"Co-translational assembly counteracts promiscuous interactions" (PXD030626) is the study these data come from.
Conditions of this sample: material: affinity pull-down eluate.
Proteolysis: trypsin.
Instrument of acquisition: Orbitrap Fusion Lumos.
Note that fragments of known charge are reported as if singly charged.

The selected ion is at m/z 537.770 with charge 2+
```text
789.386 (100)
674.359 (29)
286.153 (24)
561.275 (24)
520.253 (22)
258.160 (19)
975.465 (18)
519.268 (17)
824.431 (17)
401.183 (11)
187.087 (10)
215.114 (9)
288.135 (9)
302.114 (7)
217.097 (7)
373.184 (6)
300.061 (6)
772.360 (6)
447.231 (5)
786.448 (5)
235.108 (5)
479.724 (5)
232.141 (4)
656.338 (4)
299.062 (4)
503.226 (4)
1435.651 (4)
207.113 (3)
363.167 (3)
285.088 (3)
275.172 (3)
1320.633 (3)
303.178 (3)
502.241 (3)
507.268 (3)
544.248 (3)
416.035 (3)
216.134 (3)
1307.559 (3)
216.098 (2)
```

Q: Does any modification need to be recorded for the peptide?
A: The answer is no.

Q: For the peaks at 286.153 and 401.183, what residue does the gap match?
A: The interval measures 115.030 and matches aspartate (D), residue mass 115.027.

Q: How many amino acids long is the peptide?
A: It contains 9 residues.

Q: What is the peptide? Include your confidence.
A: VWDINSQGR (99%)

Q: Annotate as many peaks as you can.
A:
* 232.14 = y2
* 447.23 = y4
* 561.28 = y5
* 674.36 = y6
* 789.39 = y7
* 975.47 = y8
* 286.15 = b2
* 401.18 = b3
* 215.11 = y2-NH3
* 544.25 = y5-NH3
* 772.36 = y7-NH3
* 479.72 = y8-NH3 2+
* 258.16 = a2
* 373.18 = a3
* 216.10 = int SQ
* 302.11 = int WD